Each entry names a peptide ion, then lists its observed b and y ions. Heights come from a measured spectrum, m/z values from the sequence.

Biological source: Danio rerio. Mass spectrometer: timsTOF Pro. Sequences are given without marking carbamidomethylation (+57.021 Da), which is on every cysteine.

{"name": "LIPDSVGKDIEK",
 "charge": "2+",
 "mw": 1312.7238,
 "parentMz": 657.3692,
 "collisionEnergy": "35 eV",
 "mz": [227.175,276.155,389.239,504.266,526.287,625.356,632.361,682.377,689.383,788.451,875.483,925.499,990.510,1038.583,1087.563,1200.647],
 "intensity": [2,6,19,36,12,3,24,2,58,20,60,6,34,2,100,2],
 "ion": ["b_2","y_2","y_3","y_4","b_5","b_6","y_5","b_7","y_6","y_7","y_8","b_9","y_9","b_10","y_10","y_11"]}

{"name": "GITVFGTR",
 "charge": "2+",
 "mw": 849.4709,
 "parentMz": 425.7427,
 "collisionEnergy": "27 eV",
 "mz": [272.160,276.167,333.188,371.229,480.257,579.325,680.373],
 "intensity": [7,4,21,6,100,31,48],
 "ion": ["b_3","y_2","y_3","b_4","y_4","y_5","y_6"]}

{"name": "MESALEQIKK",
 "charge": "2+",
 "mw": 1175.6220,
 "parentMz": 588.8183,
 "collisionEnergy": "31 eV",
 "mz": [261.090,275.208,348.122,388.292,419.159,516.350,532.244,645.393,661.286,758.477,789.345,829.514,902.429,916.546,1045.589],
 "intensity": [36,20,12,8,7,19,16,40,4,21,12,40,13,100,11],
 "ion": ["b_2","y_2","b_3","y_3","b_4","y_4","b_5","y_5","b_6","y_6","b_7","y_7","b_8","y_8","y_9"]}

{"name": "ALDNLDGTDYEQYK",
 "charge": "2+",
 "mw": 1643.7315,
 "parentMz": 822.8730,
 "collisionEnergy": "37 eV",
 "mz": [300.155,310.176,414.198,438.235,527.282,567.277,642.309,699.331,730.341,800.378,845.368,915.405,946.415,1003.437,1118.464,1231.548,1460.618],
 "intensity": [49,46,100,77,76,30,48,51,35,8,75,21,32,10,46,19,8],
 "ion": ["b_3","y_2","b_4","y_3","b_5","y_4","b_6","b_7","y_5","b_8","y_6","b_9","y_7","y_8","y_9","y_10","y_12"]}

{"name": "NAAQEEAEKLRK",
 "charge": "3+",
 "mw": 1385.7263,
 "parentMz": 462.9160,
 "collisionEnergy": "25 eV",
 "mz": [303.214,372.740,416.298,437.261,501.783,544.393,565.812,601.330,636.849,643.268,673.436,744.473,873.515,1002.558],
 "intensity": [42,63,67,40,47,21,46,100,93,9,41,68,12,20],
 "ion": ["y_2","y_6^2","y_3","y_7^2","y_8^2","y_4","y_9^2","y_10^2","y_11^2","b_6","y_5","y_6","y_7","y_8"]}

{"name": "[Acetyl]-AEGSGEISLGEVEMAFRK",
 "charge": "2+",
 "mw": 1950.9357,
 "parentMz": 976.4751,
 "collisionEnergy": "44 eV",
 "mz": [243.098,300.119,303.214,387.151,444.173,450.282,521.319,573.215,652.360,686.299,773.331,781.403,880.471,1009.514,1066.535,1072.479,1179.619,1266.651,1431.631],
 "intensity": [14,100,27,28,11,12,29,30,12,8,19,4,20,9,10,12,5,4,8],
 "ion": ["b_2","b_3","y_2","b_4","b_5","y_3","y_4","b_6","y_5","b_7","b_8","y_6","y_7","y_8","y_9","b_11","y_10","y_11","b_14"]}

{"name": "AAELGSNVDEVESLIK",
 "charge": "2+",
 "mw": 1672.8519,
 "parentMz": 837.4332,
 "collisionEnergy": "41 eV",
 "mz": [260.197,272.124,373.281,385.208,442.230,460.313,529.262,589.356,643.305,688.424,742.373,817.467,857.400,932.494,1031.562,1145.605,1214.554,1232.637,1289.658,1301.586,1402.742],
 "intensity": [11,100,6,31,14,31,16,32,11,25,53,26,7,38,10,5,6,22,11,6,12],
 "ion": ["y_2","b_3","y_3","b_4","b_5","y_4","b_6","y_5","b_7","y_6","b_8","y_7","b_9","y_8","y_9","y_10","b_12","y_11","y_12","b_13","y_13"]}